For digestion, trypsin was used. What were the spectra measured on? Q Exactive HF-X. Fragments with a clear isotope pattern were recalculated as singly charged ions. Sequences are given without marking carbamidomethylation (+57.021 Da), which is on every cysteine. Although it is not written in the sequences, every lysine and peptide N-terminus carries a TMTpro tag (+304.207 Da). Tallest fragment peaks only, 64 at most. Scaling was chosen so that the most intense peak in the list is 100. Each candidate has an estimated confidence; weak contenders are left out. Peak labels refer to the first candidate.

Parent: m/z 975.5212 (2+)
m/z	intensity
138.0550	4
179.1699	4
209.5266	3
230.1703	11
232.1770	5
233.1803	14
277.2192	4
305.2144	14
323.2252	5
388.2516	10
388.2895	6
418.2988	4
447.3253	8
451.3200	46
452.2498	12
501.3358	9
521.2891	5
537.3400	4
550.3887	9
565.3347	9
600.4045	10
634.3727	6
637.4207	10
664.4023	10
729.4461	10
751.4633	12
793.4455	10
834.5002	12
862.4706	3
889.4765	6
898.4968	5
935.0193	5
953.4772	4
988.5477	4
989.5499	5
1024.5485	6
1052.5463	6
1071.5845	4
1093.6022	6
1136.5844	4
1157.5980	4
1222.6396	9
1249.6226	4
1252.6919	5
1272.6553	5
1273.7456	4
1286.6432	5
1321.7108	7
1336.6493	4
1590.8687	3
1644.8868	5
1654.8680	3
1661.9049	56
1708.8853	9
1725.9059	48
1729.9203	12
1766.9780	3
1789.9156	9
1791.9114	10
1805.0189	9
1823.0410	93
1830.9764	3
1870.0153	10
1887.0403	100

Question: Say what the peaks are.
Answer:
451.3200,y1
550.3887,y2
637.4207,y3
751.4633,y4
898.4968,y5
1157.5980,y7
1286.6432,y8
452.2498,b1
565.3347,b2
664.4023,b3
793.4455,b4
953.4772,b5
1052.5463,b6
834.5002,y5-CH4SO
1093.6022,y7-CH4SO
1222.6396,y8-CH4SO
1321.7108,y9-CH4SO
501.3358,b2-CH4SO
600.4045,b3-CH4SO
729.4461,b4-CH4SO
889.4765,b5-CH4SO
988.5477,b6-CH4SO
1249.6226,b8-CH4SO
1336.6493,b9-CH4SO
537.3400,a2
1024.5485,a6
305.2144,tag ion

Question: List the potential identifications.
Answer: M[Oxidation]IVECVM[Oxidation]NSVK - 0.99